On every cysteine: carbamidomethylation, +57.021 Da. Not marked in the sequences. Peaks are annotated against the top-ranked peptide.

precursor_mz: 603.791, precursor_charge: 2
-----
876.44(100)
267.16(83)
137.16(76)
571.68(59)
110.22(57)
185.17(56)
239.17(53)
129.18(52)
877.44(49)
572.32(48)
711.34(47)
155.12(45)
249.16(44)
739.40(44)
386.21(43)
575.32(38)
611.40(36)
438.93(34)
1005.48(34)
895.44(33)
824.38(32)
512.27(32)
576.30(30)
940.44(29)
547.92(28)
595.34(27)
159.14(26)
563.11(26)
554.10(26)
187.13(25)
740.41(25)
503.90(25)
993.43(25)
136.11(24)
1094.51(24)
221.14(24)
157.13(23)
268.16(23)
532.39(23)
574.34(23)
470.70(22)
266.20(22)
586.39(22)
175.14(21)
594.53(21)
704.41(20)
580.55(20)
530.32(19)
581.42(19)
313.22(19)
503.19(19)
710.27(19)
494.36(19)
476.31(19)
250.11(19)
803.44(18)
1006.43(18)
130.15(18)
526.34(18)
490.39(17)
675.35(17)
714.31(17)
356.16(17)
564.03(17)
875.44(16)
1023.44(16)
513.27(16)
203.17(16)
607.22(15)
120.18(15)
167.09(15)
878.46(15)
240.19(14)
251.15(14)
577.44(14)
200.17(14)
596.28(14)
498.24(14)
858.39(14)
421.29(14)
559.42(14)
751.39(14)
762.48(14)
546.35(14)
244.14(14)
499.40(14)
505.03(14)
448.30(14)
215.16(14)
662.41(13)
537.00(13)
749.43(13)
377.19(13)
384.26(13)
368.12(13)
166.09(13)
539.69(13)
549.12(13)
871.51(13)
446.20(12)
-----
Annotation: y1 (185.17), y4 (576.30), y5 (675.35), y6 (803.44), y7 (940.44), b2 (267.16), b4 (532.39), b6 (762.48), b7 (875.44), y1-H2O (167.09), b2-H2O (249.16), b3-H2O (386.21), b7-NH3 (858.39), a2 (239.17), y4 isotope (577.44)
First choice: HEHQVMLM[+15.9949]R[+10.0083]
Posterior probability: 0.65
Runners-up: HEHQVM[+15.9949]LMR[+10.0083] [0.35]
The peaks do not settle the modification site.
Measured neutral mass: 1205.567 Da

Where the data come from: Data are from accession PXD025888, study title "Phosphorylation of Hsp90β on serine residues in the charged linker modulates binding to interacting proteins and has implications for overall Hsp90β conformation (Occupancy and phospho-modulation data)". Material from Homo sapiens was analysed. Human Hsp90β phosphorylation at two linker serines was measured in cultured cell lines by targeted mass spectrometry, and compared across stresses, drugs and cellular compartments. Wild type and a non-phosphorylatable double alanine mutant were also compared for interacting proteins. Instrument of acquisition: Orbitrap Fusion. MS2 resolution: low (0.5 m/z tolerance).